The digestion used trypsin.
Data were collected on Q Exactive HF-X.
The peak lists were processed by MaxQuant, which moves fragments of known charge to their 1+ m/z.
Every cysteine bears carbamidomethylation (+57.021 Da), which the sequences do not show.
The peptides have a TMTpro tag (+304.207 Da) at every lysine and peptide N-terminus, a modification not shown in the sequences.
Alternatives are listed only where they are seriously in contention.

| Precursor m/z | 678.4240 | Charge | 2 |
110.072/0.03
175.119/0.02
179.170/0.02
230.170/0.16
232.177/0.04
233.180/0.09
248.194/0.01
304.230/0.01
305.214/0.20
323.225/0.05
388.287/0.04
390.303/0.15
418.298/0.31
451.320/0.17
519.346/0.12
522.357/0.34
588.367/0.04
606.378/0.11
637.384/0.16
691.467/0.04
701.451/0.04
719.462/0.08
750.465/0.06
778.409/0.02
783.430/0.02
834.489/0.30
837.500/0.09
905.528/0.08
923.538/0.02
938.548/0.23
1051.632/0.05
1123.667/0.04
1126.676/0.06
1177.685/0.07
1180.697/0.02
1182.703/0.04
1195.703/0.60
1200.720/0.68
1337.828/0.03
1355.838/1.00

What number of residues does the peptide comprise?
7 amino acid residues.

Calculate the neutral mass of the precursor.
1354.833 Da; that is (m/z − 1.00728) times 2.

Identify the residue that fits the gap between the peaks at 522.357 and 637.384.
The residue mass of aspartate (D) is 115.027, which matches the gap of 115.027.

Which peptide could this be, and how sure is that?
ITSIDAK (almost certain, 99%)

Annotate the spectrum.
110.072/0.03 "unknown"
175.119/0.02 "unknown"
179.170/0.02 "unknown"
230.170/0.16 "unknown"
232.177/0.04 "unknown"
233.180/0.09 "unknown"
248.194/0.01 "unknown"
304.230/0.01 "unknown"
305.214/0.20 "tag ion"
323.225/0.05 "unknown"
388.287/0.04 "unknown"
390.303/0.15 "a1"
418.298/0.31 "b1"
451.320/0.17 "y1"
519.346/0.12 "b2"
522.357/0.34 "y2"
588.367/0.04 "b3-H2O"
606.378/0.11 "b3"
637.384/0.16 "y3"
691.467/0.04 "a4"
701.451/0.04 "b4-H2O"
719.462/0.08 "b4"
750.465/0.06 "y4"
778.409/0.02 "unknown"
783.430/0.02 "unknown"
834.489/0.30 "b5"
837.500/0.09 "y5"
905.528/0.08 "b6"
923.538/0.02 "unknown"
938.548/0.23 "y6"
1051.632/0.05 "unknown"
1123.667/0.04 "unknown"
1126.676/0.06 "unknown"
1177.685/0.07 "unknown"
1180.697/0.02 "unknown"
1182.703/0.04 "unknown"
1195.703/0.60 "unknown"
1200.720/0.68 "unknown"
1337.828/0.03 "unknown"
1355.838/1.00 "precursor"

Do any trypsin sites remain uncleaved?
No site was missed.

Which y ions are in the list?
y1, y2, y3, y4, y5 and y6.

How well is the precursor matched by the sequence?
Using the theoretical m/z of 678.4231, one obtains an error of +1.3 ppm.